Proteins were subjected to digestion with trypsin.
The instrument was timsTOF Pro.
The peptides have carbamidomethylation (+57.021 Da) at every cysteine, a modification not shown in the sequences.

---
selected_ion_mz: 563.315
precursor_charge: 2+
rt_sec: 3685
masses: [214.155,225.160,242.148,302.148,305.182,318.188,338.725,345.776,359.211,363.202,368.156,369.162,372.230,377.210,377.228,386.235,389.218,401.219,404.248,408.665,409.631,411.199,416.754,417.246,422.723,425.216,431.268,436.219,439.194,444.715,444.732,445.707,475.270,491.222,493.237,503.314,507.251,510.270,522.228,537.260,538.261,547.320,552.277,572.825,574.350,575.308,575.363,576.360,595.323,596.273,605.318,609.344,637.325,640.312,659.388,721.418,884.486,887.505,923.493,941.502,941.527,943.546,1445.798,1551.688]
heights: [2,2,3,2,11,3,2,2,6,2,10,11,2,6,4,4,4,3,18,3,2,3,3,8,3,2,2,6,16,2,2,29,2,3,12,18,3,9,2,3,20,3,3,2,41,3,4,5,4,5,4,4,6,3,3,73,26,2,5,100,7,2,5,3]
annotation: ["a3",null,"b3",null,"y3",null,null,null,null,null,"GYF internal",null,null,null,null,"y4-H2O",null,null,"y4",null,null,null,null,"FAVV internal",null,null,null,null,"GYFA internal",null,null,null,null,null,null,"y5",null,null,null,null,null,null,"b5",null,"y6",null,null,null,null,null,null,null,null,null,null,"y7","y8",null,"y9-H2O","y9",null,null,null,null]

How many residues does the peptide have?
It contains 11 residues.

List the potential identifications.
ALGYFAVVTGK
Confidence: 0.99

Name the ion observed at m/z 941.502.
The ion y9 gives the peak at m/z 941.502; it corresponds to the last 9 residues (GYFAVVTGK), charge 1+.

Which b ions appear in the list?
b3 and b5.

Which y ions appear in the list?
y3, y4, y5, y6, y7, y8 and y9.